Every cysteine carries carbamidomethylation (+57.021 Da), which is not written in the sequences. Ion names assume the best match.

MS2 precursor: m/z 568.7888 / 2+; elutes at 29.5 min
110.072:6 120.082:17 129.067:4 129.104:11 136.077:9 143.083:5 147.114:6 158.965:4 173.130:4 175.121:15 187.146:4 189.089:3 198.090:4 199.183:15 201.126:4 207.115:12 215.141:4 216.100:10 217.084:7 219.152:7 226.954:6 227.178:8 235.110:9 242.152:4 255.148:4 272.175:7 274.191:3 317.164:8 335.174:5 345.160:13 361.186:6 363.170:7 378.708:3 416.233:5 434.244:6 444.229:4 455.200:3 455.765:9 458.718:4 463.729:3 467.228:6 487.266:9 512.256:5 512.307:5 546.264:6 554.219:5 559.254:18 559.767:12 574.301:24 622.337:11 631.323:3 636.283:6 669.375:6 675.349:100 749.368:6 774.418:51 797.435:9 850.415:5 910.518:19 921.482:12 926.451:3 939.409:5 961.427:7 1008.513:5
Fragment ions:
175.12	y1 +R
272.18	y2 +P
487.27	y4 +TN
574.30	y5 +S
675.35	y6 +T
774.42	y7 +V
921.48	y8 +F
1008.51	y9 +S
129.07	b2 +GA
216.10	b3 +S
363.17	b4 +F
255.15	y2-17
378.71	y7-18^2+
198.09	b3-18
345.16	b4-18
444.23	b5-18
335.17	a4
173.13	VT-28 internal
189.09	TS internal
201.13	VT internal
207.12	SF-28 internal
235.11	SF internal
120.08	Imm-F
Proposed sequence: GASFVTSTNPR
Certainty: near certain
Mods: none
Molecular formula: C48H77N15O17
Calculated monoisotopic mass: 1135.5622 Da
Mass error: +0.8 ppm
Species: Homo sapiens
Observed mass: 1135.563 Da
Residues whose order the peaks leave open: G1-A2, T8-N9

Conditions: The biological source of the sample is Homo sapiens. Experimental condition: strain: HEK293T; material: cells. Digestion of the proteins employed trypsin. Run on Orbitrap Fusion Lumos.